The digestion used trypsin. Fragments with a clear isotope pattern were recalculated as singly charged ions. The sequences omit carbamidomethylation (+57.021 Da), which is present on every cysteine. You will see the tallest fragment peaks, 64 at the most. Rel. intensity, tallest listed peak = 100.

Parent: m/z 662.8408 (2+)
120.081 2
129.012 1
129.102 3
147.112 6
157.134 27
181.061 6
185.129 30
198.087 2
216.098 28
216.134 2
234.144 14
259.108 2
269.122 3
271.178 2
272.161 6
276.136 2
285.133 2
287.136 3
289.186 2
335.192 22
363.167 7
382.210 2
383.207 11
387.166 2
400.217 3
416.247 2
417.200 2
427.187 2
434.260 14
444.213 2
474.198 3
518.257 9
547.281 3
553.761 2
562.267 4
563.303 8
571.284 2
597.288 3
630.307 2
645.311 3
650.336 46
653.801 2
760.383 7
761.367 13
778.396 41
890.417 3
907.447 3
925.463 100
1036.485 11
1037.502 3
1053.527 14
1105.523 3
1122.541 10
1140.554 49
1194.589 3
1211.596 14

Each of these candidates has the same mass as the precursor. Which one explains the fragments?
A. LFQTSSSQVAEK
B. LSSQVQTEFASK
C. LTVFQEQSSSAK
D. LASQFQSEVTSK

D, LASQFQSEVTSK. Looking at matched b and y ions, we get 2 for A, 3 for B, 2 for C and 15 for D.

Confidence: firm
Interpreted peaks: 925.463 [y8] | 1140.554 [y10] | 650.336 [y6] | 778.396 [y7] | 185.129 [b2] | 216.098 [int SQ] | 157.134 [a2] | 335.192 [y3] | 1211.596 [y11] | 434.260 [y4] | 1053.527 [y9] | 234.144 [y2] | 761.367 [y7-NH3] | 1036.485 [y9-NH3] | 1122.541 [y10-H2O] | 518.257 [y9-H2O 2+] | 563.303 [y5] | 363.167 [int SQF] | 760.383 [y7-H2O] | 147.112 [y1] | 272.161 [b3] | 562.267 [y10-NH3 2+] | 269.122 [int ASQ-H2O] | 400.217 [b4] | 907.447 [y8-H2O] | 287.136 [int ASQ] | 129.102 [y1-H2O] | 597.288 [y11-H2O 2+] | 547.281 [b5] | 417.200 [int SEVT] | 216.134 [y2-H2O] | 382.210 [b4-H2O] | 198.087 [int SQ-H2O] | 276.136 [int QF] | 416.247 [y4-H2O] | 120.081 [imm F]